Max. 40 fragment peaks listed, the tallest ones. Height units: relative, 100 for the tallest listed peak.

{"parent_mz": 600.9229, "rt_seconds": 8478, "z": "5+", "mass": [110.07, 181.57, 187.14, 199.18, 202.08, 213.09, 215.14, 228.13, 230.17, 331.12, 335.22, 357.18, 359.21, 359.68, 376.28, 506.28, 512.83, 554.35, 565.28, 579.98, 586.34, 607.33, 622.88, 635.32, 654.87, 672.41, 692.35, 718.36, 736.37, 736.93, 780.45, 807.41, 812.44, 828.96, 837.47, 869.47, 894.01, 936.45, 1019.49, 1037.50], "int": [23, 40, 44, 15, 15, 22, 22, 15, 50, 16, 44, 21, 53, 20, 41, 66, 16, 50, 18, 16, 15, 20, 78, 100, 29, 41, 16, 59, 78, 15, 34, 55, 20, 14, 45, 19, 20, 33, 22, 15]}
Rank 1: [TMT6plex]-EFETAETLLNSEVHM[Oxidation]LLEHRK[TMT6plex] 99%
Mods: a TMT 6/10/11-plex tag on the N-terminus, oxidation on M15 and a TMT 6/10/11-plex tag on K21
Formula: C126[13C]8H216N32[15N]2O41S
Precursor error: -0.4 ppm
Matched intensity: 82%
Protein: DNA-directed RNA polymerase II subunit RPB4 (Polr2d, Q9D7M8)
Protein positions: 25-45
Organism: Mus musculus
Residues the ladder does not order: S11-V13, L16-E18, H19-R20
Ions assigned: 376.28 = y(1), 335.22 = y(3)++, 512.83 = y(6)++, 586.34 = y(7)++, 654.87 = y(8)++, 812.44 = y(11)++, 869.47 = y(12)++, 579.98 = y(12)+++, 359.21 = b(1), 506.28 = b(2), 635.32 = b(3), 736.37 = b(4), 807.41 = b(5), 936.45 = b(6), 1037.50 = b(7), 554.35 = y(7)-CH4SO++, 622.88 = y(8)-CH4SO++, 780.45 = y(11)-CH4SO++, 837.47 = y(12)-CH4SO++, 718.36 = b(4)-H2O, 1019.49 = b(7)-H2O, 607.33 = a(3), 187.14 = TL-CO internal, 202.08 = NS internal, 215.14 = TL internal, 228.13 = LN internal, 331.12 = NSE internal, 110.07 = immonium H, 230.17 = tag ion

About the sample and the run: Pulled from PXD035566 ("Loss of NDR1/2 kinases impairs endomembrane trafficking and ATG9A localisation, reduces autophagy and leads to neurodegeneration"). The sample comes from Mus musculus. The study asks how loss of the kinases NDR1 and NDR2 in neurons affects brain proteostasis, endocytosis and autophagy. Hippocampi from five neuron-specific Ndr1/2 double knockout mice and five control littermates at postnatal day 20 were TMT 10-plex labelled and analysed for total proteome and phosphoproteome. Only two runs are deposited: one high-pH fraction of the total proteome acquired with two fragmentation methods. The sample: strain: C57BL/6J background; material: hippocampus; time: postnatal day 20; extract: total proteome (phospho-enrichment flow-through), high-pH reversed-phase fraction; tmt mix: 5 control and 5 Ndr1/2 double knockout hippocampi; fraction: high-pH fraction 4. Cleaved with trypsin. Run on Orbitrap Eclipse, fragmented with HCD.